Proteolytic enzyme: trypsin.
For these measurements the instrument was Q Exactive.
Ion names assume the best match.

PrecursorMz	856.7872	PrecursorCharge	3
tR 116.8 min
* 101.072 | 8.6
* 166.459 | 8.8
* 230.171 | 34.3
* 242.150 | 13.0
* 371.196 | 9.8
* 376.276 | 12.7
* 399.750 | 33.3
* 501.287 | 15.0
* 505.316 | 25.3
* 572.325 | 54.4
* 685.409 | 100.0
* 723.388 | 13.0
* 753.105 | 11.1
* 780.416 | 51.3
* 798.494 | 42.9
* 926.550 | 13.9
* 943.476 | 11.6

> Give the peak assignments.
376.276 y1 +K[TMT6plex], 505.316 y2 +E, 723.388 y4 +SM, 780.416 y5 +G, 943.476 y6 +Y, 501.287 b3 +[TMT6plex]-EAA, 572.325 b4 +A, 685.409 b5 +I, 798.494 b6 +L, 926.550 b7 +Q, 242.150 internal-LQ, 371.196 internal-LQE, 101.072 imm(Q), 230.171 intact tag

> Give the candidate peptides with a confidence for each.
[TMT6plex]-EAAAILQELQVETYGSMEK[TMT6plex]
Match confidence: 99%

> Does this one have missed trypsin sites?
No, none.

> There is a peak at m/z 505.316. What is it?
What appears at m/z 505.316 is y2, namely the last 2 residues (EK), charge 1+.

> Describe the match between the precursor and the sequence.
Referenced to the computed m/z of 856.7926, the error is -6.3 ppm.